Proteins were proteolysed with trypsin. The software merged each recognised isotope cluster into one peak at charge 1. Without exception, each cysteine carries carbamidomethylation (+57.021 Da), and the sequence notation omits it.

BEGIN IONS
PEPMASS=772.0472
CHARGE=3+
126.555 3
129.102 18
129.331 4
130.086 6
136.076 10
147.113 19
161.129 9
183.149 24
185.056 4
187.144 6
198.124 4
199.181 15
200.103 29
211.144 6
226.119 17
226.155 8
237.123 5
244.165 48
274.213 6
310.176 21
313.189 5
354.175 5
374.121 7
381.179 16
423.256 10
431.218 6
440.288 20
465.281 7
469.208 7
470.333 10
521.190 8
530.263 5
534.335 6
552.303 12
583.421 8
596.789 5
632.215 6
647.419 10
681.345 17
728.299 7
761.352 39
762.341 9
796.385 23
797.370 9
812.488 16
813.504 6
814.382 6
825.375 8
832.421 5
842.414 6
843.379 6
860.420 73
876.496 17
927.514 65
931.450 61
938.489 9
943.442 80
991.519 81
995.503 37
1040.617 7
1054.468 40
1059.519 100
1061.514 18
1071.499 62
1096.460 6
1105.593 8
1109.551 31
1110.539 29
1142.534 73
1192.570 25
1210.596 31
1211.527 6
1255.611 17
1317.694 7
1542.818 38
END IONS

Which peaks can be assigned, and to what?
- 147.113: y1 +K
- 310.176: y2 +Y
- 423.256: y3 +L
- 552.303: y4 +E
- 681.345: y5 +E
- 943.442: y7 +FD
- 1071.499: y8 +Q
- 1142.534: y9 +A
- 1255.611: y10 +L
- 761.352: b6
- 381.179: b6 2+
- 860.420: b7 +V
- 931.450: b8 +A
- 1059.519: b9 +Q
- 530.263: b9 2+
- 129.102: y1-H2O
- 130.086: y1-NH3
- 1054.468: y8-NH3
- 842.414: b7-H2O
- 832.421: a7
- 200.103: int AQ
- 313.189: int AQL
- 374.121: int DEE
- 521.190: int FDEE
- 136.076: immonium Y

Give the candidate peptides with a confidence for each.
* KEVM(ox)QEVAQLAQFDEELYK (confidence 99%)

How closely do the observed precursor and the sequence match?
Computed m/z 772.0472, giving 0.0 ppm error.

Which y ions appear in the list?
y1, y2, y3, y4, y5, y7, y8, y9 and y10.